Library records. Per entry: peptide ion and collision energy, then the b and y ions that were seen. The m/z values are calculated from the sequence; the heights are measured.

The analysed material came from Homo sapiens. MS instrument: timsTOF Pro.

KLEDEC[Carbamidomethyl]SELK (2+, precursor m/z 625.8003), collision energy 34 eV
371.229;93.2 [b3]
636.302;52.5 [y5]
765.345;69.5 [y6]
862.361;100.0 [b7]
880.372;71.2 [y7]
991.404;84.8 [b8]
1009.414;41.5 [y8]
1122.498;47.5 [y9]

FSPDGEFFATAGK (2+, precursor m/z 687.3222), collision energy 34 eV
447.187;54.5 [b4]
594.325;82.7 [y6]
633.251;100.0 [b6]
741.393;28.9 [y7]
927.457;42.1 [y9]
1042.484;63.6 [y10]
1139.537;42.1 [y11]

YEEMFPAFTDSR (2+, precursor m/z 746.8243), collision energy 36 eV
262.151;40.0 [y2]
293.113;28.4 [b2]
422.156;55.4 [b3]
553.196;36.3 [b4]
625.294;17.7 [y5]
696.331;32.1 [y6]
793.384;100.0 [y7]
940.452;35.8 [y8]
1015.423;22.3 [b8]
1071.493;22.8 [y9]
1200.535;31.6 [y10]

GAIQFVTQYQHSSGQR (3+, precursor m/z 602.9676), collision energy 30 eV
242.150;66.9 [b3]
447.231;77.9 [y4]
481.726;78.7 [y8^2]
517.277;77.2 [b5]
534.263;70.6 [y5]
545.755;64.7 [y9^2]
596.279;78.7 [y10^2]
616.345;49.3 [b6]
645.813;84.6 [y11^2]
671.322;55.9 [y6]
719.347;100.0 [y12^2]
783.376;69.1 [y13^2]
799.381;50.7 [y7]
962.444;54.4 [y8]
1090.502;55.9 [y9]
1191.550;22.8 [y10]

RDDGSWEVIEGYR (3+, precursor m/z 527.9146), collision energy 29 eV
338.182;35.1 [y2]
387.162;52.2 [b3]
395.204;50.0 [y3]
444.184;3.9 [b4]
524.246;91.7 [y4]
531.216;95.2 [b5]
637.330;75.4 [y5]
717.295;52.2 [b6]
736.399;100.0 [y6]
846.338;74.6 [b7]
865.441;33.3 [y7]
945.406;25.0 [b8]
1058.490;43.8 [b9]

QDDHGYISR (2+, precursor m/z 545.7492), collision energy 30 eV
262.151;97.4 [y2]
375.235;100.0 [y3]
496.179;70.8 [b4]
538.298;98.2 [y4]
595.320;10.6 [y5]
716.263;53.1 [b6]
732.379;57.5 [y6]
829.348;73.4 [b7]
962.433;48.7 [y8]